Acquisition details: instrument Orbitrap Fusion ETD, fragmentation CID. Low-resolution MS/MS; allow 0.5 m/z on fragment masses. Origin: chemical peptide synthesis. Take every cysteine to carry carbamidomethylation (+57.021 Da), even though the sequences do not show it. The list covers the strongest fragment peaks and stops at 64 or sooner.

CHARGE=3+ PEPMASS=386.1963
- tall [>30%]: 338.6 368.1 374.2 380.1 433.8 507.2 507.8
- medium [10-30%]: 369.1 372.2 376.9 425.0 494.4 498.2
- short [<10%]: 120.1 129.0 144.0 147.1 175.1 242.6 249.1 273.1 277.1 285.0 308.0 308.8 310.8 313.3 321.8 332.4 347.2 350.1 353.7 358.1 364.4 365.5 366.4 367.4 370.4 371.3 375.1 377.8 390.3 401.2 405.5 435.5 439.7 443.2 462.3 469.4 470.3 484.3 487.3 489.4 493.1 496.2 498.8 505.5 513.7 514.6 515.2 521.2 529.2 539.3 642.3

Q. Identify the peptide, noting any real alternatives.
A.
* (+42.01)-TFSHSAHLSK [0.85]

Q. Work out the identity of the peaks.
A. 147.1 (y_1), 347.2 (y_3), 484.3 (y_4), 642.3 (y_6), 433.8 (y_8(2+)), 507.2 (y_9(2+)), 338.6 (y_9(3+)), 144.0 (b_1), 515.2 (b_4), 425.0 (y_8-18(2+)), 273.1 (b_2-18), 498.2 (y_9-18(2+) or b_4-17), 120.1 (imm F)